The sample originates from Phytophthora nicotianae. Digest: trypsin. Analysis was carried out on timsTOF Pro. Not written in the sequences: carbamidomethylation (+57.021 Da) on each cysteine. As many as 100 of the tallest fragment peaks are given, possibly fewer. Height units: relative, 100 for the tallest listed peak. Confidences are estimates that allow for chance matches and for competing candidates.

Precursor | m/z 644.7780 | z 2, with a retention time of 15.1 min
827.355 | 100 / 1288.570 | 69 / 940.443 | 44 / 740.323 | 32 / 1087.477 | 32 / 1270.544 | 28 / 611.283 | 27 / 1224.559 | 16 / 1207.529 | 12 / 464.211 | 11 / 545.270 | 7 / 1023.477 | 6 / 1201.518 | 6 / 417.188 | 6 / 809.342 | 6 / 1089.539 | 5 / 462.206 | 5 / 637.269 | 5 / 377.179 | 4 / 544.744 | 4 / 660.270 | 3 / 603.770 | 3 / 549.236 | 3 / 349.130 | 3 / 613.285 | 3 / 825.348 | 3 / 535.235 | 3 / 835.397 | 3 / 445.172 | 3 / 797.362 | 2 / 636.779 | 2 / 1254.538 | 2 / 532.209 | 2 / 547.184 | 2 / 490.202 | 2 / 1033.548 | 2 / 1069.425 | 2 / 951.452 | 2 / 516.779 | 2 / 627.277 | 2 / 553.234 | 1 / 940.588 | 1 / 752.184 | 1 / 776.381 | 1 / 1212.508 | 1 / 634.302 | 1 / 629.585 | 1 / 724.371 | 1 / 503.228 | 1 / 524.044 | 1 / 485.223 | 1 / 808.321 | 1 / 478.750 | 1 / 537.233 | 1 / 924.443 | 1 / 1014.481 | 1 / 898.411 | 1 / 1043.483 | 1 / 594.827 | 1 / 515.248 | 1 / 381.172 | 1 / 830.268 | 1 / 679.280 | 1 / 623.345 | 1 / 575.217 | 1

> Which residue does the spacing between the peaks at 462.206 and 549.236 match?
A difference of 87.030 is observed; it matches serine (S), residue mass 87.032.

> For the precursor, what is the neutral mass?
Subtract 1.00728 from the m/z and multiply the result by 2: 1287.541 Da.

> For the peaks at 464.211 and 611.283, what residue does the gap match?
The residue matching the gap of 147.072 is phenylalanine (F), residue mass 147.068.

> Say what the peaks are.
y3 +SDR at 377.179 | y4 +S at 464.211 | y5 +F at 611.283 | y6 +E at 740.323 | y7 +S at 827.355 | y8 +L at 940.443 | y9 +M(+15.99) at 1087.477 | y10 +N at 1201.518 | b4 at 462.206 | b5 +S at 549.236 | b7 +EF at 825.348 | y7-H2O at 809.342 | y9-CH4SO at 1023.477 | y9-H2O 2+ at 535.235 | b4-NH3 at 445.172 | b5-NH3 at 532.209 | b6-H2O at 660.270 | b7-NH3 at 808.321

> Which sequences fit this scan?
SNM(+15.99)LSEFSSDR
Certainty: 99%